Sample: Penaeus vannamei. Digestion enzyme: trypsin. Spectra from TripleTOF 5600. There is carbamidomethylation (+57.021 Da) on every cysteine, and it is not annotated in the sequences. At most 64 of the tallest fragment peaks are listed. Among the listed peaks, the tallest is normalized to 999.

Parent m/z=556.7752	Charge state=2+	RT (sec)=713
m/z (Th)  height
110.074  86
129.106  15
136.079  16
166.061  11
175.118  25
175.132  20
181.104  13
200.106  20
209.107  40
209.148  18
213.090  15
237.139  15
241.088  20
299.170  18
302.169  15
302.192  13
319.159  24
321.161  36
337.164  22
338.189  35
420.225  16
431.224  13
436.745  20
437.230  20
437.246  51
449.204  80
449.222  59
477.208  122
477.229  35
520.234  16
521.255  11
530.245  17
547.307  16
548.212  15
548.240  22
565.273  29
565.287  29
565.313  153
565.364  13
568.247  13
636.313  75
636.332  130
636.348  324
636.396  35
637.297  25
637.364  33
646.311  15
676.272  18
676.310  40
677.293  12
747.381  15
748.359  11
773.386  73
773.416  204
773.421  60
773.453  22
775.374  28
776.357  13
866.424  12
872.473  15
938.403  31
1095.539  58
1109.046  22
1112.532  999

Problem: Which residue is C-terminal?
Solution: Arginine, written R.

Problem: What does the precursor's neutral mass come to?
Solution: By the relation M = (m/z − 1.00728) × 2, M is 1111.536 Da.

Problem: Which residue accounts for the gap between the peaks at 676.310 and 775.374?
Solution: Taking the difference yields 99.064, in agreement with valine (V), residue mass 99.068.

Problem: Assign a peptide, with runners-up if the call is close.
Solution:
1. [-17.0265]-QEVHAQVYR, 0.99

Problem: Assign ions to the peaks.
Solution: 636.348 y5, 773.416 y6, 565.313 y4, 477.208 b4, 110.074 imm. H, 437.246 y3, 676.310 b6, 321.161 y2-NH3, 338.189 y2, 775.374 b7, 175.118 y1, 337.164 internal HAQ, 548.240 b5, 436.745 y7^2, 299.170 internal AQV, 530.245 b5-H2O, 420.225 y3-NH3, 747.381 a7, 872.473 y7, 213.090 a2

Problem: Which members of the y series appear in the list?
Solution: y1, y2, y3, y4, y5, y6 and y7.

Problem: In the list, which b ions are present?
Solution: b4, b5, b6 and b7.

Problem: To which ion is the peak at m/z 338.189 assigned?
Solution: m/z 338.189 corresponds to y2, i.e. the last 2 residues (YR), charge 1+.

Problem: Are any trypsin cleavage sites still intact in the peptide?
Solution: Zero.